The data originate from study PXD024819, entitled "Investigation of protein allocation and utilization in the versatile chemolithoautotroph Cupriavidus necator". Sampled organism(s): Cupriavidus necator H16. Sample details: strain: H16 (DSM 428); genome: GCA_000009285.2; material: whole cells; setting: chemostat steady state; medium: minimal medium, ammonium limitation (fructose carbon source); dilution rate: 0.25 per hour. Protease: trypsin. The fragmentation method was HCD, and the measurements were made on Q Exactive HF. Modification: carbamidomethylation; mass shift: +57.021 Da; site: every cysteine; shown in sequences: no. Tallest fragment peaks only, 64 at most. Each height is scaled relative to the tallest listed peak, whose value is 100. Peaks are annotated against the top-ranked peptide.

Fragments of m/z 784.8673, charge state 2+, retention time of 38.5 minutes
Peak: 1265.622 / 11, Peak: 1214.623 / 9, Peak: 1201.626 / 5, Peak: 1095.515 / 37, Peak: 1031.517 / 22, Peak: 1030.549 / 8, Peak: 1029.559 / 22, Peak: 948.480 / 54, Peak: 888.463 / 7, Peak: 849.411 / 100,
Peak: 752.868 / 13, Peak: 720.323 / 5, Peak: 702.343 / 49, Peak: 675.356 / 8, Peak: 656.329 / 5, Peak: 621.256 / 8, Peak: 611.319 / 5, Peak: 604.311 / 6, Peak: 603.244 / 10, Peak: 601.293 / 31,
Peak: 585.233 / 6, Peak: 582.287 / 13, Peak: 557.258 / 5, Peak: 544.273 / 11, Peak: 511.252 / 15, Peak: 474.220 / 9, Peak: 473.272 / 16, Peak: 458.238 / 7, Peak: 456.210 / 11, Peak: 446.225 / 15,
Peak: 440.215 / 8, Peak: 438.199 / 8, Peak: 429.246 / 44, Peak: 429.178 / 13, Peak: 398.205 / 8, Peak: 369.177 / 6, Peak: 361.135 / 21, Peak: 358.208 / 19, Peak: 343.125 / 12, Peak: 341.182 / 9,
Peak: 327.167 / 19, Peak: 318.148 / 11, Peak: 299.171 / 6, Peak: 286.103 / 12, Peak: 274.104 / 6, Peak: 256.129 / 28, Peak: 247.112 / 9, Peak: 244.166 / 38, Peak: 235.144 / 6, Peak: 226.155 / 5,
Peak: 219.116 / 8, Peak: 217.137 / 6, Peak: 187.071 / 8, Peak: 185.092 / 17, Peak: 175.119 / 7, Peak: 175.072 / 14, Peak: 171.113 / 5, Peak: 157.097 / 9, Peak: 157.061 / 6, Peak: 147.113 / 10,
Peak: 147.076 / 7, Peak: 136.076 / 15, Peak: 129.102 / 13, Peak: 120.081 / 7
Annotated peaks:
| m/z | ion |
|---|---|
| 147.11 | y1 +K |
| 244.17 | y2 +P |
| 358.21 | y3 +N |
| 429.25 | y4 +A |
| 544.27 | y5 +N[Deamidated] |
| 601.29 | y6 +G |
| 702.34 | y7 +T |
| 849.41 | y8 +F |
| 948.48 | y9 +V |
| 1095.52 | y10 +M[Oxidation] |
| 1265.62 | y12 +GL |
| 175.07 | b2 +SS |
| 361.14 | b4 +EG |
| 474.22 | b5 +L |
| 621.26 | b6 +M[Oxidation] |
| 720.32 | b7 +V |
| 129.10 | y1-H2O |
| 226.16 | y2-H2O |
| 341.18 | y3-NH3 |
| 1031.52 | y10-CH4SO |
| 1201.63 | y12-CH4SO |
| 157.06 | b2-H2O |
| 286.10 | b3-H2O |
| 343.13 | b4-H2O |
| 456.21 | b5-H2O |
| 557.26 | b6-CH4SO |
| 603.24 | b6-H2O |
| 656.33 | b7-CH4SO |
| 147.08 | a2 |
| 446.23 | a5 |
| 752.87 | p-CH4SO^2+ |
| 171.11 | int(GL) |
| 187.07 | int(EG) |
| 219.12 | int(M[Oxidation]V-CO) |
| 247.11 | int(M[Oxidation]V) |
| 274.10 | int(SEG) |
| 318.15 | int(GLM[Oxidation]) |
| 120.08 | imm F |
Possible identities:
  SSEGLM[Oxidation]VFTGN[Deamidated]ANPK (0.99)
Modifications: oxidation on M6 and deamidation on N11; Formula: C66H105N17O25S; Calculated mass: 1567.7188 Da; Mass error: +0.8 ppm; Cleavages seen: 13 of 14; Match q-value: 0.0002; Protein: Ribose-phosphate pyrophosphokinase (prsA, Q0KEP8); Protein positions: 2-16; Species: Cupriavidus necator; Precursor neutral mass: 1567.720 Da; Order not fixed by the main ion series: none